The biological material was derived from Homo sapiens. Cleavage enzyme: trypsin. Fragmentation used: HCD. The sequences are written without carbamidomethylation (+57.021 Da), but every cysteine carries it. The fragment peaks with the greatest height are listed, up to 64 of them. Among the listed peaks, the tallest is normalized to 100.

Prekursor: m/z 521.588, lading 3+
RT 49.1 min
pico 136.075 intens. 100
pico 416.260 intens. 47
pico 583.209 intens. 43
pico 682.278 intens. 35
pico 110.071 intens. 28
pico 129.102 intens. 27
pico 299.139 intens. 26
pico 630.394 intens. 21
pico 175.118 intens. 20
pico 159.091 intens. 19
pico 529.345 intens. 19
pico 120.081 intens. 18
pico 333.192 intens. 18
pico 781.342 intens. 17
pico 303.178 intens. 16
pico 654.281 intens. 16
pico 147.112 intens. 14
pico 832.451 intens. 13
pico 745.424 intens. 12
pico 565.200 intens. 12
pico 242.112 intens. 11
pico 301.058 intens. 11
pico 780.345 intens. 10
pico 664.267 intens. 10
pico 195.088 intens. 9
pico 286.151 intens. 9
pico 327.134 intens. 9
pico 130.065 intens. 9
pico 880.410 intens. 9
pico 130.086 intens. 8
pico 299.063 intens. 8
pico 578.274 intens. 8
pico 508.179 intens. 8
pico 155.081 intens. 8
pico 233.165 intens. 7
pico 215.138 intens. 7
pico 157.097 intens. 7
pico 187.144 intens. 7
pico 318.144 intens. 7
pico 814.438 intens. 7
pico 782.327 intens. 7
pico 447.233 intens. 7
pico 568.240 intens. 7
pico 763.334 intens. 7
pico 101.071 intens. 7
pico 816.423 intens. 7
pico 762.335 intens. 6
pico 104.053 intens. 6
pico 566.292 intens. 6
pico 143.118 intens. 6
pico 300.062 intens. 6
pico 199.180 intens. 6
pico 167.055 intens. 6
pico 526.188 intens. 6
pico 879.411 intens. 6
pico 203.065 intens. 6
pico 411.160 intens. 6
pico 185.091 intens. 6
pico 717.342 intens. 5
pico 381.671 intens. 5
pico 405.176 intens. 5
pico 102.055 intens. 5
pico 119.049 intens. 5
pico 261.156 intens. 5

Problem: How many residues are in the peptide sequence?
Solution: Residues: 13.

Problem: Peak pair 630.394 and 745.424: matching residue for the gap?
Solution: The two peaks differ by 115.030; this matches aspartate (D), residue mass 115.027.

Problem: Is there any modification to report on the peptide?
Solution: No modification to report.

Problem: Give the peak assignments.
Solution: y1 +R (175.118), y2 +Q (303.178), y3 +L (416.260), y4 +L (529.345), y5 +T (630.394), y6 +D (745.424), y7 +S (832.451), b2 +YY (327.134), b5 +SPG (568.240), y2-NH3 (286.151), y7-H2O (814.438), y10-H2O 2+ (566.292), a2 (299.139), internal SPG (242.112), internal PGY (318.144), internal YSPG (405.176), imm(Q) (101.071), imm(Y) (136.075)

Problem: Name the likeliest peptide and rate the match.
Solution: YYSPGYSDTLLQR
Conf.: 99%

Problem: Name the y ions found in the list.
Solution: y1, y2, y3, y4, y5, y6 and y7.

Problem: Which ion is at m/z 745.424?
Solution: For m/z 745.424, the assignment is y6: the last 6 residues (DTLLQR), charge 1+.

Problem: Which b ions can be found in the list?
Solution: b2 and b5.